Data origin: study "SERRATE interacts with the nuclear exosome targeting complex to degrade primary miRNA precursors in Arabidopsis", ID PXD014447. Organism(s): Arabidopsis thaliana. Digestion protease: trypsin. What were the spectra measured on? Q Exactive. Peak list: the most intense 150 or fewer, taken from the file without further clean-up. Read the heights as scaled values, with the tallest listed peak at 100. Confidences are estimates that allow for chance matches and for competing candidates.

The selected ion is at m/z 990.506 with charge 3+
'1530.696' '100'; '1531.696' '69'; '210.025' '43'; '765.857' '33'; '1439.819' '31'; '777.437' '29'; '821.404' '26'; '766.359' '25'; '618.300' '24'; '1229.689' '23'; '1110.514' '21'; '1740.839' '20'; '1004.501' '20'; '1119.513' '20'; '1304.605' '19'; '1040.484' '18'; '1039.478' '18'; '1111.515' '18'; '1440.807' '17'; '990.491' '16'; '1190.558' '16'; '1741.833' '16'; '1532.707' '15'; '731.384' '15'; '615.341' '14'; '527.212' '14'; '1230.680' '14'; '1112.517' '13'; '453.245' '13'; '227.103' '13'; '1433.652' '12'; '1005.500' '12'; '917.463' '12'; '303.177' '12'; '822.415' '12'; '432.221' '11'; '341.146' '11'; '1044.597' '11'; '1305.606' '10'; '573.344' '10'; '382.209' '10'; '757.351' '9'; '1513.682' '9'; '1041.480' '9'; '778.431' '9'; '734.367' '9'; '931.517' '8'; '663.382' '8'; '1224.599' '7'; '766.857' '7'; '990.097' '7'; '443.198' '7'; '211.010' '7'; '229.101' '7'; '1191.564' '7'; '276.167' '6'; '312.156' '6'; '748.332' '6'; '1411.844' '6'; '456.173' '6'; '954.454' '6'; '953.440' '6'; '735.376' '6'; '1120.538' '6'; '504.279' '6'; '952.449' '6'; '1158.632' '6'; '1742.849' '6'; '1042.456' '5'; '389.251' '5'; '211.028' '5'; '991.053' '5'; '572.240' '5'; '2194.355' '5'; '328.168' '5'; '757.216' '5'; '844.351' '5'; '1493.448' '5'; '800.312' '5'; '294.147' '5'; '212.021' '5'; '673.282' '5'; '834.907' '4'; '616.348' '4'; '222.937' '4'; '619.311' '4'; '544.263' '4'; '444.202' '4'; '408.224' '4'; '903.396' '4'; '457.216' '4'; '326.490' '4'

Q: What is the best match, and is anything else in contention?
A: KIMTVGFPGINAPIPENADSWLWEQR - 0.99

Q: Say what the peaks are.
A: int PE at 227.10, y2 at 303.18, int PEN at 341.15, int PGIN at 382.21, y3 at 432.22, int PGINA at 453.25, int PENAD at 527.21, b5 at 573.34, b12^2 at 615.34, y4 at 618.30, y5 at 731.38, y12-NH3^2 at 757.35, y12^2 at 765.86, y12^2+i at 766.36, y12^2+2i at 766.86, b7 at 777.44, y6 at 917.46, b9 at 931.52, y16-H2O^2 at 954.45, y7 at 1004.50, y7+i at 1005.50, b10 at 1044.60, y8 at 1119.51, b11 at 1158.63, y9 at 1190.56, y9+i at 1191.56, b12 at 1229.69, y10 at 1304.61, y10+i at 1305.61, y11 at 1433.65, b14 at 1439.82, y12-NH3 at 1513.68, y12 at 1530.70, y12+i at 1531.70, y12+2i at 1532.71, y14 at 1740.84, y14+i at 1741.83, y14+2i at 1742.85

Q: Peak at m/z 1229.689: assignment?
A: At m/z 1229.689: b12, corresponding to the first 12 residues (KIMTVGFPGINA), charge 1+.

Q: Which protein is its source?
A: (thale cress) hypothetical protein (AT9943_LOCUS4842, A0A7G2E388), residues 346 to 371 (shared; other genes: 5).